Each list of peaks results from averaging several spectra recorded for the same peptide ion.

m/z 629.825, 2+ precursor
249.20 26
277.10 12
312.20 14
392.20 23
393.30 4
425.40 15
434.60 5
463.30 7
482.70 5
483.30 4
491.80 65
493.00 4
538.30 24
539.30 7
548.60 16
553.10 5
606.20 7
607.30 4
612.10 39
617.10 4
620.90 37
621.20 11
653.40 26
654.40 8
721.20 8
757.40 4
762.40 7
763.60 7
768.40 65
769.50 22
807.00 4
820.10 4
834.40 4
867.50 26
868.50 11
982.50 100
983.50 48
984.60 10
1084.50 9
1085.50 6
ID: YIDVDDLLHR (0.99)
Modifications: none
Formula: C56H87N15O18
Backbone bonds with an ion: 9 of 9
Organism: Escherichia coli
Order taken from the database: none
Annotated peaks:
* 312.20 = y_2
* 538.30 = y_4
* 653.40 = y_5
* 768.40 = y_6
* 867.50 = y_7
* 982.50 = y_8
* 491.80 = y_8++
* 548.60 = y_9++
* 277.10 = b_2
* 392.20 = b_3
* 606.20 = b_5
* 721.20 = b_6
* 834.40 = b_7
* 1084.50 = b_9
* 482.70 = y_8-H2O++
* 249.20 = a_2
* 463.30 = a_4
* 425.40 = y_3 or y_7-H2O++
* 620.90 = precursor-H2O++
* 393.30 = b_3 13C
* 539.30 = y_4 13C
* 654.40 = y_5 13C
* 769.50 = y_6 13C
* 868.50 = y_7 13C
* 983.50 = y_8 13C
* 1085.50 = b_9 13C

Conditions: Source species: Escherichia coli. Acquired with CID fragmentation. Fragment masses are of low resolution, good to about 0.5 m/z.